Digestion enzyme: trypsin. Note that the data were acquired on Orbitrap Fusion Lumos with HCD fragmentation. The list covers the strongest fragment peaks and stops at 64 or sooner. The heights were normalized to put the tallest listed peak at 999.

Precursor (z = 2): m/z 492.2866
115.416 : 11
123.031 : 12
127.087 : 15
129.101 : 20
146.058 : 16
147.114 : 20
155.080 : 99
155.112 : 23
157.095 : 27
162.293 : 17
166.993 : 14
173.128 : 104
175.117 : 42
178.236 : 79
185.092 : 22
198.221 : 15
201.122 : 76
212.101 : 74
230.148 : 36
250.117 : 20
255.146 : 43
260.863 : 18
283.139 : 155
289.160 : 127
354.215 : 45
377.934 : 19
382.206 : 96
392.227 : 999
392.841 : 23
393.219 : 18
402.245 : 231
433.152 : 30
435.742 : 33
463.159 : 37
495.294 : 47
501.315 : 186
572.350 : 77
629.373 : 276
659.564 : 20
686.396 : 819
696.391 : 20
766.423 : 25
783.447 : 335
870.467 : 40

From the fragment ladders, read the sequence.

Neutral precursor mass: 982.559 Da, from m/z 492.2866 at charge 2+.

y ladder, read from the C-terminal end, beginning with water plus a proton (19.018):
y1 175.117: +156.099 = R
y(n) 289.160: +114.043 = possibly N, or G + G
y(n) 402.245: +113.085 = L/I
y(n) 501.315: +99.070 = V
y(n) 572.350: +71.035 = A
y(n) 629.373: +57.023 = G
y(n) 686.396: +57.023 = G
y(n) 783.447: +97.051 = P
y(n) 870.467: +87.020 = S
From the last y ion up to MH+: 113.10 = L/I

Partial sequence: LSPGGAVL<114.043>R. Each L may be isoleucine.

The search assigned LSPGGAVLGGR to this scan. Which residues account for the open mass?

The gap of 114.043 is GG, calculated 114.043.
Whole peptide: calculated 982.556 Da, measured 982.559.

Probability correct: 0.99
Explained peaks: y9++ = 392.23, y8 = 686.40, y9 = 783.45, y7 = 629.37, y4 = 402.25, y5 = 501.32, int(PGGA) = 283.14, y3 = 289.16, a2 = 173.13, int(PG) = 155.08, int(PGGAV) = 382.21, y6 = 572.35, b2 = 201.12, int(PGG) = 212.10, int(PGGAVL) = 495.29, y1 = 175.12, y10 = 870.47, y10++ = 435.74, y9-NH3 = 766.42, int(SP) = 185.09, int(PG-CO) = 127.09